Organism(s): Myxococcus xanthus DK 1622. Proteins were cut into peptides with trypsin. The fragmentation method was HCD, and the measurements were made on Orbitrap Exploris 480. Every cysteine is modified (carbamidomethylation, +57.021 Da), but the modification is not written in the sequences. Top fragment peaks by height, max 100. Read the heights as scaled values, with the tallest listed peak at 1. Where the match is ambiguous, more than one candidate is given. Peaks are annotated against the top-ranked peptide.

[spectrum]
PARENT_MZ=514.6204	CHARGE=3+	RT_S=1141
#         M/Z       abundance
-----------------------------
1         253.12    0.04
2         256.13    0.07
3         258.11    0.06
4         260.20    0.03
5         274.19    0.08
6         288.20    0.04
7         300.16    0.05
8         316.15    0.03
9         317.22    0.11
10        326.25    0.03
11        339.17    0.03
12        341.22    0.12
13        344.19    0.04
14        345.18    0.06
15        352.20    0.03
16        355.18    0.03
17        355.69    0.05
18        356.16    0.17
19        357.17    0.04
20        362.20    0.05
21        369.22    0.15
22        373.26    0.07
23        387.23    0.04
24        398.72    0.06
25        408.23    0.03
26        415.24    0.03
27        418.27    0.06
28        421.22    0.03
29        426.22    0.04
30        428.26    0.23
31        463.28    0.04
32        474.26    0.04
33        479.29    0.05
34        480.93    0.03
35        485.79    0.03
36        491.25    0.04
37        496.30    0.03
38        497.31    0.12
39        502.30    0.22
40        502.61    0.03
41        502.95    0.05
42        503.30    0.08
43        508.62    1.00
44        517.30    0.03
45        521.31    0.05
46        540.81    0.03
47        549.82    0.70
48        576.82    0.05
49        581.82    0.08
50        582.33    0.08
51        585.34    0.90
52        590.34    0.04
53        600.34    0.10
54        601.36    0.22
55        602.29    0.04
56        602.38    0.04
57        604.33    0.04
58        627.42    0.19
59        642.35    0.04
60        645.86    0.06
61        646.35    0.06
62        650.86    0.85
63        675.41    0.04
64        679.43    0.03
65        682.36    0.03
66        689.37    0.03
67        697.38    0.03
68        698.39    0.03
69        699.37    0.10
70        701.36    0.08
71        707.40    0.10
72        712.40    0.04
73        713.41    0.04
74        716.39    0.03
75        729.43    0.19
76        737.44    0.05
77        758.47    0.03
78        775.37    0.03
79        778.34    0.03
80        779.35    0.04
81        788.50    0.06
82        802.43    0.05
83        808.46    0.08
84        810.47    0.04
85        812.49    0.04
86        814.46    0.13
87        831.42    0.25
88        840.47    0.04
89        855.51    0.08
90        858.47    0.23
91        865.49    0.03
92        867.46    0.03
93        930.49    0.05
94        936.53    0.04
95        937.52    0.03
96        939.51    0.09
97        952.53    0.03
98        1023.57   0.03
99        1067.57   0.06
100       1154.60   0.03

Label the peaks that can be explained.
362.20 y3 +QSK
491.25 y4 +E
604.33 y5 +L
814.46 y7 +PI
485.79 y8++ +R
521.31 y9++ +A
549.82 y10++ +G
585.34 y11++ +A
650.86 y12++ +M
707.40 y13++ +L
344.19 y3-H2O
345.18 y3-NH3
540.81 y10-H2O++
576.82 y11-NH3++
642.35 y12-NH3++
698.39 y13-H2O++
355.18 b3-H2O
356.16 b3-NH3
426.22 b4-H2O
355.69 b7-H2O++
517.30 b10-H2O++
581.82 b11-H2O++
645.86 b12-H2O++
646.35 b12-NH3++
689.37 b13-H2O++
508.62 p-H2O+++
258.11 internal EQ
582.33 b11-H2O++ iso1

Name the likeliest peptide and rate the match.
#1 QLMAGARPILEQSK, probability 99%

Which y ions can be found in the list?
y3, y4, y5, y7, y8, y9, y10, y11, y12 and y13.

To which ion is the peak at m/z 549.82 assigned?
m/z 549.82 = y10++; the last 10 residues (GARPILEQSK), charge 2+.